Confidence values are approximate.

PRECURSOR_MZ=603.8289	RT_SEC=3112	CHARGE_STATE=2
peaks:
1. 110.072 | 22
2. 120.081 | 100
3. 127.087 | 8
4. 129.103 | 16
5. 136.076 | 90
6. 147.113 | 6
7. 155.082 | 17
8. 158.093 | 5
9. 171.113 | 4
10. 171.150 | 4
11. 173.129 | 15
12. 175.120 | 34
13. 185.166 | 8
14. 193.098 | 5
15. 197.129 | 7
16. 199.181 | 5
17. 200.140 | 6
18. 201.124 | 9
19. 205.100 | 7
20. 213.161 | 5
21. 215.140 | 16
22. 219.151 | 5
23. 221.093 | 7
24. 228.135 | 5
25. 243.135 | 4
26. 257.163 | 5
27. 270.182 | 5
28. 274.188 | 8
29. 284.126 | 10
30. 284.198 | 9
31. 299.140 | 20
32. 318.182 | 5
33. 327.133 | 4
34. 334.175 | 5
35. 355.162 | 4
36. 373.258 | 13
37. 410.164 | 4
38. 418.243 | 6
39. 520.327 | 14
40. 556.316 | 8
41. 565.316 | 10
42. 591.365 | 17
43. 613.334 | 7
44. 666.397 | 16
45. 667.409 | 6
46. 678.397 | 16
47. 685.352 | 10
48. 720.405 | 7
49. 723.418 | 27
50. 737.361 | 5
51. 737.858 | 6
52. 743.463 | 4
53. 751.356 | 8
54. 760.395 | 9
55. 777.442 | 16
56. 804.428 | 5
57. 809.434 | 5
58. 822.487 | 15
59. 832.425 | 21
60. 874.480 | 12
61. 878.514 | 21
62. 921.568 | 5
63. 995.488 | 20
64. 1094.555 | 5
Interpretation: GYLLFGPPGTGK
Estimated confidence: near certain, 98%
Modified residues: none
Chemical formula: C58H87N13O15
Calculated mass: 1205.6445 Da
Precursor error: -1.0 ppm
Share of listed intensity explained: 32%
Measured neutral mass: 1205.643 Da
Residues whose order the peaks leave open: G1-Y2, P7-G11
Assigned peaks: 120.081: imm. F; 136.076: imm. Y; 129.103: y1-H2O; 760.395: y8; 556.316: y6; 221.093: b2; 613.334: y7; 147.113: y1; 334.175: b3; 193.098: a2; 318.182: internal LFG

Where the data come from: Protease for the digest: trypsin. Ions fragmented via HCD.